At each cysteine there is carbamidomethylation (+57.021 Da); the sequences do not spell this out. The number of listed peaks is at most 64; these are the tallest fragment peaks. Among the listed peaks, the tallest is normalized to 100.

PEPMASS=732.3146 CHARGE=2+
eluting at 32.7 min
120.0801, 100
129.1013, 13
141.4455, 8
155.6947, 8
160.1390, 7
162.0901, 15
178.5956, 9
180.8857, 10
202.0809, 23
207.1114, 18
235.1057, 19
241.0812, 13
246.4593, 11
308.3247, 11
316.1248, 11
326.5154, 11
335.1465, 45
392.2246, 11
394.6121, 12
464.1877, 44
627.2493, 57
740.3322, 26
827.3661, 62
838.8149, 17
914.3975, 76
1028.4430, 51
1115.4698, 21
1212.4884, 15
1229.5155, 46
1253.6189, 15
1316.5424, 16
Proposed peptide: FSNSNSSLYECR (high)
Monoisotopic mass: 1462.6147 Da
Share of listed intensity explained: 78%
From protein: Exocyst complex component EXO84 (EXO84, P38261)
Position in protein: 417-428
Protein's organism: Saccharomyces cerevisiae
Neutral mass: 1462.615 Da
Order taken from the database: C11-R12
Fragment assignments:
* 120.0801 = imm. F
* 202.0809 = int SN
* 207.1114 = a2
* 235.1057 = b2
* 316.1248 = int NSN
* 335.1465 = y2
* 464.1877 = y3
* 627.2493 = y4
* 740.3322 = y5
* 827.3661 = y6
* 914.3975 = y7
* 1028.4430 = y8
* 1115.4698 = y9
* 1212.4884 = y10-NH3
* 1229.5155 = y10
* 1316.5424 = y11

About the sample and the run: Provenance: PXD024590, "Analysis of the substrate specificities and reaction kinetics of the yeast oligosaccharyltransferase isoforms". The sample derives from Saccharomyces cerevisiae. The peptides come from proteins digested with trypsin. The peptide ions were fragmented by HCD; the mass spectrometer was Q Exactive.